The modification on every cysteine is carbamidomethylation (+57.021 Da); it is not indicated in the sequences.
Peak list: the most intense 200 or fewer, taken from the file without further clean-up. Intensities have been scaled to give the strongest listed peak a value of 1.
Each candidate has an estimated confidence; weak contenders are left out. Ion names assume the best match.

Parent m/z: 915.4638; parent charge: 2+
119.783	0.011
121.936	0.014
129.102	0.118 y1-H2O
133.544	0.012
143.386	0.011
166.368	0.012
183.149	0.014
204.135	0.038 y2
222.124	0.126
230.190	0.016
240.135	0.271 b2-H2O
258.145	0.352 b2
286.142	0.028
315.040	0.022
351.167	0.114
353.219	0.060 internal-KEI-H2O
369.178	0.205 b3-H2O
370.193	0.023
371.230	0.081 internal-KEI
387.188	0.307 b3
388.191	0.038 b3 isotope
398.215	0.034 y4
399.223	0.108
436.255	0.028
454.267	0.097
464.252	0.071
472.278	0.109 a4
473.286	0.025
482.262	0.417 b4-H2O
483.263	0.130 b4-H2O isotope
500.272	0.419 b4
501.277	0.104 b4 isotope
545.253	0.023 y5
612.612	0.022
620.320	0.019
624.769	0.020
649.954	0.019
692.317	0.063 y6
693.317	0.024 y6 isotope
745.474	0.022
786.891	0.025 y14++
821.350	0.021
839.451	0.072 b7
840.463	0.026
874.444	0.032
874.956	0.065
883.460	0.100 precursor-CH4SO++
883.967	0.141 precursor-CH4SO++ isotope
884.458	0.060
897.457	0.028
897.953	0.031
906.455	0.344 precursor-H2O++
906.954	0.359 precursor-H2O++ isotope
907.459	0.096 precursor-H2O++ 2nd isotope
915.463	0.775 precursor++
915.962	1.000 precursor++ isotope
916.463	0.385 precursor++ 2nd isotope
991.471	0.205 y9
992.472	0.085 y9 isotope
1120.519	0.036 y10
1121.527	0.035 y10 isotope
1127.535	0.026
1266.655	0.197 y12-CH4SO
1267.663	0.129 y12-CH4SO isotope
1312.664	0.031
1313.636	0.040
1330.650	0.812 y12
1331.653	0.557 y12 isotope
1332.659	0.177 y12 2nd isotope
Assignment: EKEIPIEGLEFM[Oxidation]GHGK, probability 99%
PTMs: oxidation on M12
Calculated monoisotopic mass: 1828.9029 Da
Mass error: +5.5 ppm
Intensity explained: 87%
Neutral mass: 1828.913 Da

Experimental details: Species: Homo sapiens. The proteins were cleaved with trypsin. Method used for fragmentation: HCD.